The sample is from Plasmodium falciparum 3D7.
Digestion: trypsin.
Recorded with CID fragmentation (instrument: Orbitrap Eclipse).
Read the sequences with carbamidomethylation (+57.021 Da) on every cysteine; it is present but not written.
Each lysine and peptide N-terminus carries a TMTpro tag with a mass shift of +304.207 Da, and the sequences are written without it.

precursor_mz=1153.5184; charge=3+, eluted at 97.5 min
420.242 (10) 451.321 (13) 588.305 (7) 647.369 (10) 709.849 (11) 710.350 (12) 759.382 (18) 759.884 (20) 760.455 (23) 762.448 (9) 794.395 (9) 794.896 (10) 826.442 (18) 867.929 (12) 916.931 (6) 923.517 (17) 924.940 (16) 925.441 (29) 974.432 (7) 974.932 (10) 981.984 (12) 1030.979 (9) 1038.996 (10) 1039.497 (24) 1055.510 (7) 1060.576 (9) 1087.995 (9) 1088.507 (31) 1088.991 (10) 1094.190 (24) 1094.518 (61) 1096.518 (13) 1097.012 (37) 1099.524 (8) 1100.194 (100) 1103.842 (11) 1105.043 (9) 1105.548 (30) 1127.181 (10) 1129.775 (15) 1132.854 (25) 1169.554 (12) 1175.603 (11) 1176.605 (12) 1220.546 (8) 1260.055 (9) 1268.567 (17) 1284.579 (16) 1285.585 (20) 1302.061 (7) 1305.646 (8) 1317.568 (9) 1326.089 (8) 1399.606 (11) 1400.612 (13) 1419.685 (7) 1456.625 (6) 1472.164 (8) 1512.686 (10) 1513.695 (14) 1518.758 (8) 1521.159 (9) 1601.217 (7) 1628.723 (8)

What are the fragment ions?
  420.24 b1
  451.32 y1
  588.31 b7^2
  647.37 b3
  709.85 b9^2
  710.35 b9^2 isotope
  759.38 b10^2
  759.88 b10^2 isotope
  760.46 b4
  762.45 y4-CH4SO
  826.44 y4
  923.52 b5
  924.94 b13-H3PO4^2
  925.44 b13-H3PO4^2 isotope
  1039.00 b15-H3PO4^2
  1055.51 y6
  1060.58 b6
  1096.52 b16-H3PO4^2
  1169.55 y7
  1175.60 b7
  1176.61 b7 isotope
  1284.58 y8
  1285.59 y8 isotope
  1399.61 y9
  1400.61 y9 isotope
  1512.69 y10
  1513.70 y10 isotope

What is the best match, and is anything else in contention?
DNLIYHDENVS[Phospho]FDIDDNNDNNM[Oxidation]K, 99%